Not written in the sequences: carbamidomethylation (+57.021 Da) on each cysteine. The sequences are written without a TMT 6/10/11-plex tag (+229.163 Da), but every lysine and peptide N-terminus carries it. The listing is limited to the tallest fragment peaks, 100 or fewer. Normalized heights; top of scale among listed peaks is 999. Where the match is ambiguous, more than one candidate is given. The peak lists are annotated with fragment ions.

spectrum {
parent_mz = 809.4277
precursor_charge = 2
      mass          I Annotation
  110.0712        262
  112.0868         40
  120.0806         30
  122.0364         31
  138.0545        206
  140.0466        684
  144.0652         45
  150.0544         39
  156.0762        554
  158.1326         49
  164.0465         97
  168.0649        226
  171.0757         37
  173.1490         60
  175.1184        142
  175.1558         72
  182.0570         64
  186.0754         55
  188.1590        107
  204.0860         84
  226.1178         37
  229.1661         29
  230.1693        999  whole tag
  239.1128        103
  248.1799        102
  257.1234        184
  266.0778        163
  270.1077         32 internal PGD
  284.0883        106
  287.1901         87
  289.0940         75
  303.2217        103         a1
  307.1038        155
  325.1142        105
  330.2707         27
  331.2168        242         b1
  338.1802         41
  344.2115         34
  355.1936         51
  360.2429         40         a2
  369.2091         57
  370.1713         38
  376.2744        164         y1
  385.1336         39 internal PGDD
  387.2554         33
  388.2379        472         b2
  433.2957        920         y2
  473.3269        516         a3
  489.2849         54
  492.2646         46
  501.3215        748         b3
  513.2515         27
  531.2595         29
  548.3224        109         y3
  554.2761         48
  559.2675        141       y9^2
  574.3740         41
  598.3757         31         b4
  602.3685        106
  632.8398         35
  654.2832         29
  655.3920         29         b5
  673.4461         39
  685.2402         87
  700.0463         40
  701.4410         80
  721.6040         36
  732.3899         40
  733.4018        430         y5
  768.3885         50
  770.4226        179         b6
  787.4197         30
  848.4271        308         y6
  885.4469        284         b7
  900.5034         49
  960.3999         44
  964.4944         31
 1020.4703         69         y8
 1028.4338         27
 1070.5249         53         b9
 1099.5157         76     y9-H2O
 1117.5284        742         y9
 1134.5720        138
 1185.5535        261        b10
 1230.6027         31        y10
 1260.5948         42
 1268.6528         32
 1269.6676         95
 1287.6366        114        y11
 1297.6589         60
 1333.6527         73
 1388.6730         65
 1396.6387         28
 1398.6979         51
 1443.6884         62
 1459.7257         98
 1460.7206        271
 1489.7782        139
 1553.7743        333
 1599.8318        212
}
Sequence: TGLPGDDGQDGK (firm)
Elemental formula: C62[13C]8H114N16[15N]2O25 | Error: -0.2 ppm | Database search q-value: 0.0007 | Protein: Uncharacterized protein (NEMVEDRAFT_v1g204742, A7S046) | Order taken from the database: G8-Q9

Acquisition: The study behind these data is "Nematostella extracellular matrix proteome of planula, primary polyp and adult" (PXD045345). The sample comes from Nematostella vectensis. The sample: material: decellularized mesoglea (extracellular matrix). Protease: trypsin. Tandem mass spectra were obtained on Q Exactive.